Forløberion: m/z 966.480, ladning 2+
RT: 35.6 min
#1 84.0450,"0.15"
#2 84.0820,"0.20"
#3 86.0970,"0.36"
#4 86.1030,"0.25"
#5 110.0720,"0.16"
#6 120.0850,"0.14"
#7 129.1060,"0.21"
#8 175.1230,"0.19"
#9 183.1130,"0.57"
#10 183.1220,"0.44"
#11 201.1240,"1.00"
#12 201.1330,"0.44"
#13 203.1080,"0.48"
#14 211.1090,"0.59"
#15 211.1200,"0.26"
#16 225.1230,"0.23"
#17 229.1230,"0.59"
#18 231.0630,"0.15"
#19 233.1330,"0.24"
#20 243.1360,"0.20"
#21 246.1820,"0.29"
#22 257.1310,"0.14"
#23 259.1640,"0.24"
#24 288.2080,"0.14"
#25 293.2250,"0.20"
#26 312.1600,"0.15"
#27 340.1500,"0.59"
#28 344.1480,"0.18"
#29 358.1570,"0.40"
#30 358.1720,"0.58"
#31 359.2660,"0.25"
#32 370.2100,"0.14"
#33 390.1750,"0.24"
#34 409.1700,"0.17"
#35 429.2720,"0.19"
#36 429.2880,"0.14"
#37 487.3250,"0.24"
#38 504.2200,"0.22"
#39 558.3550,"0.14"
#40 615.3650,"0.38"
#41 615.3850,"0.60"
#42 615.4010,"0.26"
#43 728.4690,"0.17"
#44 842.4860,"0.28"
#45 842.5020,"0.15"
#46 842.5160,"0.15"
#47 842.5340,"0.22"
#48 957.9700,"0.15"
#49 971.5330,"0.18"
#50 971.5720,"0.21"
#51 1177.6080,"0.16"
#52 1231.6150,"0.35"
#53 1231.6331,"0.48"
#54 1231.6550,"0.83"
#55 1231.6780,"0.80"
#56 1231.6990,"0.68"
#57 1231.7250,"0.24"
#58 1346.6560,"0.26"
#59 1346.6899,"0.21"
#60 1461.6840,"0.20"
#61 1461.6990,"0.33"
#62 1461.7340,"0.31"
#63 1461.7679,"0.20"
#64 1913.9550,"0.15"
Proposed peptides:
  EVELDDPYENLGAQLVK | almost certain, 99%
Modifications: none; Formula: C85H134N20O31; Calculated monoisotopic mass: 1930.9524 Da; Explained intensity: 37%; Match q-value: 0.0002; Residues whose order the peaks leave open: E1-E3, P7-Y8, V16-K17
Annotated peaks: {"246.1820": "y2", "359.2660": "y3", "487.3250": "y4", "558.3550": "y5", "615.3850": "y6", "728.4690": "y7", "842.5160": "y8", "971.5330": "y9", "1231.6780": "y11", "1346.6899": "y12", "1461.7340": "y13", "358.1570": "b3", "211.1090": "b2-H2O", "340.1500": "b3-H2O", "201.1240": "a2", "957.9700": "precursor-NH3 2+", "344.1480": "LDD internal", "370.2100": "LGAQ internal", "84.0450": "E-H2O immonium", "84.0820": "K-NH3 immonium", "86.0970": "L/I immonium"}

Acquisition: The sample is from Streptomyces globisporus. Experimental condition: material: mycelium; setting: rhizosphere isolate of wild medicinal plants; medium: ISP-4 broth; time: 3 days growth; extract: intracellular proteins, tryptic digest. Proteolysis was carried out with trypsin. MS used: TripleTOF 5600.